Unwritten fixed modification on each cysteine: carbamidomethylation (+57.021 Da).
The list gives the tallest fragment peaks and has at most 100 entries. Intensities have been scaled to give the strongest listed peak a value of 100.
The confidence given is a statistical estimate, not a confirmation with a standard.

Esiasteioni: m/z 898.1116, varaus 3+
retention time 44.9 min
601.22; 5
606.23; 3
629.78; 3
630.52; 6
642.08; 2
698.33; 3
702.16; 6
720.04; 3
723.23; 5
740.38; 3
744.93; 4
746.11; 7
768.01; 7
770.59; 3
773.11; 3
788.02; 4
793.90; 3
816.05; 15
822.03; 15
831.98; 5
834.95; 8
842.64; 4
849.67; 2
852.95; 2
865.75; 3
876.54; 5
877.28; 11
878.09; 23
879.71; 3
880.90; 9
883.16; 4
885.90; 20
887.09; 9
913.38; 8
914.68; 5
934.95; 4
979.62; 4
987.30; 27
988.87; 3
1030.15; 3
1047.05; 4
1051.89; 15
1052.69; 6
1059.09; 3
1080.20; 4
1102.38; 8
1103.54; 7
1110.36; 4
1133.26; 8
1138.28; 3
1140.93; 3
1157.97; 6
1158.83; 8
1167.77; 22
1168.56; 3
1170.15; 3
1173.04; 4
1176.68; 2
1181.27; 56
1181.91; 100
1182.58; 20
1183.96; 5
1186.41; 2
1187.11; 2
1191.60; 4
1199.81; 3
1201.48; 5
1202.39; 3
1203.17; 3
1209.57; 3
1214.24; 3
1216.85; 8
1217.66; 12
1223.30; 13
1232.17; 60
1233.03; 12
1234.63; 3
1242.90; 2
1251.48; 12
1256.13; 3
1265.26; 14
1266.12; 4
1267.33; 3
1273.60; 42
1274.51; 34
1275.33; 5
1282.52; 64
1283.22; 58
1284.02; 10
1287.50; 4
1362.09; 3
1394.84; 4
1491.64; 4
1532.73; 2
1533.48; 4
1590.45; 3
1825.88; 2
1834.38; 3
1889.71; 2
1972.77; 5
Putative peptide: KTTPYEFYQFWVNQDDRDVIK
Posterior probability: 0.99
Calculated mass: 2691.2969 Da; Share of listed intensity explained: 46%; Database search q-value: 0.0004; From protein: Tyrosine--tRNA ligase (tyrS, A0A2T5IPC6); Order taken from the database: F10-W11, Q14-D16, R17-D18
Annotated peaks:
m/z 630.52: y5
m/z 768.01: y12(2+)
m/z 816.05: y19-H2O(3+) or y19-NH3(3+)
m/z 822.03: y19(3+)
m/z 831.98: y13(2+)
m/z 852.95: b13(2+)
m/z 913.38: y14(2+)
m/z 987.30: y15(2+)
m/z 1051.89: y16(2+)
m/z 1102.38: y9
m/z 1103.54: y9 M+1
m/z 1133.26: y17(2+)
m/z 1167.77: b18(2+)
m/z 1181.91: y18(2+)
m/z 1201.48: y10
m/z 1202.39: y10 M+1
m/z 1216.85: b19(2+)
m/z 1223.30: y19-H2O(2+)
m/z 1232.17: y19(2+)
m/z 1273.60: b20(2+)
m/z 1282.52: y20(2+)
m/z 1491.64: b11
m/z 1825.88: y14

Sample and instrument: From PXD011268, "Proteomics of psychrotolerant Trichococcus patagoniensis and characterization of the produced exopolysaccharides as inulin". Sample source (organism): Trichococcus patagoniensis. Sample conditions: strain: DSM 18806T; material: cells; treatment: growth at 30 °C; extract: French press lysate, in-gel tryptic digest; fraction: gel slice c. Peptides were produced with trypsin as the protease. Fragment spectra were generated by CID and measured on LTQ Orbitrap. The fragment scans are low resolution (about ±0.5 m/z).